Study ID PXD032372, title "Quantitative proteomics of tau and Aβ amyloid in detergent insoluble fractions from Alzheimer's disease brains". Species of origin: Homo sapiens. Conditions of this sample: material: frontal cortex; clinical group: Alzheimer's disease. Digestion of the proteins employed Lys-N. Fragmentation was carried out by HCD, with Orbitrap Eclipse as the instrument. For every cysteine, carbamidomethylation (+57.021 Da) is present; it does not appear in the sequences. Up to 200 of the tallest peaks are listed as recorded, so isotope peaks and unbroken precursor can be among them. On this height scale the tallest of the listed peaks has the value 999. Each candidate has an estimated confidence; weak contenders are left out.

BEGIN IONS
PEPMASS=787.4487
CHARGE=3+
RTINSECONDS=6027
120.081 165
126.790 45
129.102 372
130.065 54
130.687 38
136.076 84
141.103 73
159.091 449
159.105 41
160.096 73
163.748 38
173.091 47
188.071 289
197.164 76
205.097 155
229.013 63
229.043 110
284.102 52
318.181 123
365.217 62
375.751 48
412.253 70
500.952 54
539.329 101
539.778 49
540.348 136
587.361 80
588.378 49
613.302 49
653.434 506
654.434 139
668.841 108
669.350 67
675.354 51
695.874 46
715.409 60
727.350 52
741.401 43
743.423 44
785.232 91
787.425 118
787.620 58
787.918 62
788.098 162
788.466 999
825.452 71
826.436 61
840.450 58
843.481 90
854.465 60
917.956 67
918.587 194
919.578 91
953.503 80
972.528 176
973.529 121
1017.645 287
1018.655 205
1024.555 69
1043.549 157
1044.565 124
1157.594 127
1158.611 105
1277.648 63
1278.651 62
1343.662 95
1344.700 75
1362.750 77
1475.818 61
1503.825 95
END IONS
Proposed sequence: KLQAVLPPAVWNAEQQRILW
Confidence: 99%
Monoisotopic mass: 2359.3165 Da
Cleavages seen: 12 of 19
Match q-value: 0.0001
Measured neutral mass: 2359.324 Da
Annotated peaks: {"159.091": "imm(W)", "160.096": "imm(W) 13C", "205.097": "y1", "318.181": "y2", "365.217": "int PPAV", "375.751": "b7 2+", "412.253": "int LQAV", "540.348": "b5", "587.361": "y4", "653.434": "b6", "654.434": "b6 13C", "843.481": "y6", "854.465": "y14 2+", "918.587": "b9", "972.528": "y7", "973.529": "y7 13C", "1017.645": "b10", "1018.655": "b10 13C", "1043.549": "y8", "1157.594": "y9", "1343.662": "y10"}